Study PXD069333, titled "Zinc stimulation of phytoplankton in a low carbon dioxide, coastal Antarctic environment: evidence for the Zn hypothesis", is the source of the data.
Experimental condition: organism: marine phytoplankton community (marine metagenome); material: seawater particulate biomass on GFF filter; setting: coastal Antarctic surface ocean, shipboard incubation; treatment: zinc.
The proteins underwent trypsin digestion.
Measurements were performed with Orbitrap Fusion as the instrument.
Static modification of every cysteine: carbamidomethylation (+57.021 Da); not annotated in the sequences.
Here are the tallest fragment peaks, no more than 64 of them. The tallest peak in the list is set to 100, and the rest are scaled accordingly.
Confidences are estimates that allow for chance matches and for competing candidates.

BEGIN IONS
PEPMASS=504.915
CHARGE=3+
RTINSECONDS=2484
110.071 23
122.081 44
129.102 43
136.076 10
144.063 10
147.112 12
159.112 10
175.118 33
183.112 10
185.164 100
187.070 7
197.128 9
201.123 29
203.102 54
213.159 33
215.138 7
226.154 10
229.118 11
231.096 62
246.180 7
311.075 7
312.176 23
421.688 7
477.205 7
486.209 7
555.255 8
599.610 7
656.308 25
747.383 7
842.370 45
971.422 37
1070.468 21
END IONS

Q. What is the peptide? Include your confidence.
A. VLTEVEGETNEHR 99%

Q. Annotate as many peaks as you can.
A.
m/z 185.164: a2
m/z 231.096: internal TE
m/z 203.102: internal TE-CO
m/z 842.370: y7
m/z 971.422: y8
m/z 213.159: b2
m/z 175.118: y1
m/z 201.123: internal EV-CO
m/z 656.308: y5
m/z 110.071: imm. H
m/z 312.176: y2
m/z 1070.468: y9
m/z 229.118: internal EV
m/z 197.128: internal LT-H2O
m/z 555.255: y4
m/z 421.688: y7++
m/z 187.070: internal EG
m/z 486.209: y8++
m/z 215.138: internal LT
m/z 477.205: y8-H2O++